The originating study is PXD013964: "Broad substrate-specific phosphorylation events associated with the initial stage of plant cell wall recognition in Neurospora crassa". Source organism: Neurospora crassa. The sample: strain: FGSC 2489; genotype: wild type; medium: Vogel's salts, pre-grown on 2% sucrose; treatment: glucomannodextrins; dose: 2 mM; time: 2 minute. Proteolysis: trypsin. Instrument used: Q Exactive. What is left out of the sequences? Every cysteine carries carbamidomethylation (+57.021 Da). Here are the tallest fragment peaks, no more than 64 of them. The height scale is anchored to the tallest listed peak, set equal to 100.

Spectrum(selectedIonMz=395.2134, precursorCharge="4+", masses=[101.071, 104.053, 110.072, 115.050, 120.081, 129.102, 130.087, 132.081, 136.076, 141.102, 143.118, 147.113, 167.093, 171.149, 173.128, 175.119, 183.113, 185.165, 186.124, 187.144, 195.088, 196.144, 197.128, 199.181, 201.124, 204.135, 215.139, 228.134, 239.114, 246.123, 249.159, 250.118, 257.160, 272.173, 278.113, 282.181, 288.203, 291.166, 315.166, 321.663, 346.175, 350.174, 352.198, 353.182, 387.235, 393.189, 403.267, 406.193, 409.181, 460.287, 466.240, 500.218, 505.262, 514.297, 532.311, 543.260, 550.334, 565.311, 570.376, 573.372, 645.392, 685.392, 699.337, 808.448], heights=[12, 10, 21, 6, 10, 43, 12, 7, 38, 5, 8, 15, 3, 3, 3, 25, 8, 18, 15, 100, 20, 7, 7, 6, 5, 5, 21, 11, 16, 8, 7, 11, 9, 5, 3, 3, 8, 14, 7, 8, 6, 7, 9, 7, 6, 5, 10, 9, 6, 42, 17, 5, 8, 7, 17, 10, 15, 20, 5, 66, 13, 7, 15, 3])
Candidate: AKDPMLNYIEAGKK
Confidence in the match: firm, 98%
Monoisotopic mass: 1576.8283 Da | Matched intensity: 23% | Bonds covered: 7 of 13 | Species: Neurospora crassa
Ions assigned: 129.102: y1-H2O | 136.076: immonium Y | 532.311: y5 | 147.113: y1 | 645.392: y6 | 130.087: y1-NH3 | 403.267: y4 | 543.260: b5 | 104.053: immonium M | 183.113: b2-NH3 | 514.297: y5-H2O | 315.166: b3 | 808.448: y7